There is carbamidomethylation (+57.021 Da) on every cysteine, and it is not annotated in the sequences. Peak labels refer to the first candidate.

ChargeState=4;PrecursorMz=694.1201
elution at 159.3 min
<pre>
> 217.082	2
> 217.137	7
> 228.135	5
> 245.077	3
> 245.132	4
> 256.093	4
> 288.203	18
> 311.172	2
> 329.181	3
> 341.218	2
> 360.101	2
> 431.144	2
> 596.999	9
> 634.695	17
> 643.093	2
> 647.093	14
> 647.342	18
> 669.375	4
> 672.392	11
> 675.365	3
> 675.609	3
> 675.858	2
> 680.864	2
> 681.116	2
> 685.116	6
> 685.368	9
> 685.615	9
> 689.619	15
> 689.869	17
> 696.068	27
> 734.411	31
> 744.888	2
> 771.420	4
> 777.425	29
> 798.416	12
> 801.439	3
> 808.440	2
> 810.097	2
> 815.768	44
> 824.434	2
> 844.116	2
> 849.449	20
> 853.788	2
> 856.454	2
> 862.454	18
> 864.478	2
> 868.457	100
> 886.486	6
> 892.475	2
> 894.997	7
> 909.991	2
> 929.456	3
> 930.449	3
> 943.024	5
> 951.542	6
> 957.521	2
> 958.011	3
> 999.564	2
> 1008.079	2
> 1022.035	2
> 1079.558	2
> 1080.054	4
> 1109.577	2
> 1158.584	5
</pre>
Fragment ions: 288.203: y(2) +IR, 894.997: y(15)²⁺, 596.999: y(15)³⁺, 951.542: y(16)²⁺ +I, 634.695: y(16)³⁺, 1008.079: y(17)²⁺ +I, 672.392: y(17)³⁺, 696.068: y(18)³⁺ +A, 734.411: y(19)³⁺ +D, 777.425: y(20)³⁺ +E, 815.768: y(21)³⁺ +D, 849.449: y(22)³⁺ +T, 868.457: y(23)³⁺ +G, 228.135: b(3) +GLG, 329.181: b(4) +T, 744.888: y(12)-NH3²⁺, 886.486: y(15)-NH3²⁺, 943.024: y(16)-NH3²⁺, 999.564: y(17)-NH3²⁺, 311.172: b(4)-H2O, 689.619: prec-H2O⁴⁺, 689.869: prec-NH3⁴⁺, 217.082: int(TD), 245.077: int(DE), 360.101: int(DED), 431.144: int(DEDA)
Proposed peptides:
1. GLGTDEDAIIGILAYRNTAQRQEIR, highly likely, 90%
Modified residues: none
Molecular formula: C118H197N37O40
Calculated mass: 2772.4519 Da
Explained intensity: 69%
Cleavages seen: 10 of 24
Protein: Annexin A4 (Anxa4, P97429)
Location: 29-53
Precursor neutral mass: 2772.451 Da
Stretches of unproven order: G1-L2, G11-E23, I24-R25

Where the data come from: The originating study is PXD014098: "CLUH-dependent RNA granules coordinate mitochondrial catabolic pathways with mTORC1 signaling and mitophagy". Species sampled: Mus musculus. Experimental condition: material: primary hepatocytes; genotype: liver-specific Cluh knockout. The protease used was trypsin. Instrument = Q Exactive; fragmentation = HCD.